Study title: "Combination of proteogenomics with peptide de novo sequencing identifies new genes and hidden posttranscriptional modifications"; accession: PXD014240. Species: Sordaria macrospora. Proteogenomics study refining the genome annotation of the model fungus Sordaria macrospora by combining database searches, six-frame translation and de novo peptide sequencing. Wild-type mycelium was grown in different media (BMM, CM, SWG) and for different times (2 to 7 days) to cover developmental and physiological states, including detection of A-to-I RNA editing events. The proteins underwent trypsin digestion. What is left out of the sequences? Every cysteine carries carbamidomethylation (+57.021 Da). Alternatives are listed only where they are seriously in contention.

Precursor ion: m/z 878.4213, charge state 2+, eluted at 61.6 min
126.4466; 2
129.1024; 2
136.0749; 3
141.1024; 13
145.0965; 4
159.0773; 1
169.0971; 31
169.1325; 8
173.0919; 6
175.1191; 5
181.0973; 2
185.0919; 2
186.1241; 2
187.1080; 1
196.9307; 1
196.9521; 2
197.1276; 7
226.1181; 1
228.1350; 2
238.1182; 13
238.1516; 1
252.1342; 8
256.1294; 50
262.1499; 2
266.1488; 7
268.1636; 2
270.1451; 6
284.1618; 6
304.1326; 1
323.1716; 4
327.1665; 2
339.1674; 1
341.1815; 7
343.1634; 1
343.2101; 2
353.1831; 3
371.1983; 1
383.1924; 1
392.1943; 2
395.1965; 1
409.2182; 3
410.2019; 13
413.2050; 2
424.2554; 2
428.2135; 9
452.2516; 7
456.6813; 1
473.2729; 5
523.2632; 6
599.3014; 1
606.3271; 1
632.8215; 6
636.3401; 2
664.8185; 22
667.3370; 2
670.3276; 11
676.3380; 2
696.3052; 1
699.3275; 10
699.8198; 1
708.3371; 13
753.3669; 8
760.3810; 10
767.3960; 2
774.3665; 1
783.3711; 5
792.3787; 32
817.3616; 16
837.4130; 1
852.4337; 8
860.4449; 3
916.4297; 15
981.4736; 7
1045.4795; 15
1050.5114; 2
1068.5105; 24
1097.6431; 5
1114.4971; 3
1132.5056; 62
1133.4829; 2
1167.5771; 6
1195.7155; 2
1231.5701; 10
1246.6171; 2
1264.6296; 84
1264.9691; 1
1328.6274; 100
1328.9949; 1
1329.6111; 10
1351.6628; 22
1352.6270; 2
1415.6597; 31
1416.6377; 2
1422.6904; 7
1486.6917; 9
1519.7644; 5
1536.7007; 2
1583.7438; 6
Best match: ATPASPVSEVM(+15.99)FNFSR 0.99
PTMs: oxidation on M11; Chemical formula: C77H118N20O25S; Precursor mass error: -1.0 ppm; Intensity explained: 91%; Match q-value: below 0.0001; Protein match: Cystathionine beta-synthase (SMACR_09602, A0A8S8ZJL7); Position in protein: 438-453; Species: Sordaria macrospora; Neutral mass: 1754.828 Da
Fragment ions:
y11	1328.6274
y11-64	1264.6296
y9	1132.5056
int(PAS)	256.1294
y14(2+)	792.3787
int(PA)	169.0971
y12	1415.6597
b11-18	1068.5105
y11(2+)	664.8185
y12-64	1351.6628
y6	817.3616
y8	1045.4795
y7	916.4297
int(PAS-18)	238.1182
int(PA-28)	141.1024
y12(2+)	708.3371
b5-18	410.2019
y5	670.3276
y12-18(2+)	699.3275
y10	1231.5701
b13-18	1329.6111
y14-64(2+)	760.3810
b5	428.2135
y13	1486.6917
int(PV-28)	169.1325
y7-64	852.4337
b3-18	252.1342
y6-64	753.3669
int(PASPV)	452.2516
int(SPV-18)	266.1488
b4	341.1815
y8-64	981.4736
y13-64	1422.6904
int(PV)	197.1276
b2	173.0919
int(SPV)	284.1618
y14	1583.7438
y10-64	1167.5771
y4	523.2632
b3	270.1451
y11-64(2+)	632.8215
y14-18(2+)	783.3711
y1	175.1191
b4-18	323.1716
a2	145.0965
y3	409.2182
int(PASP)	353.1831
y9-18	1114.4971
y12-64(2+)	676.3380
y3-17	392.1943
int(PVSE)	413.2050
int(SP)	185.0919
y2	262.1499
int(AS)	159.0773
y12-17(2+)	699.8198
b7-18	606.3271
int(VS)	187.1080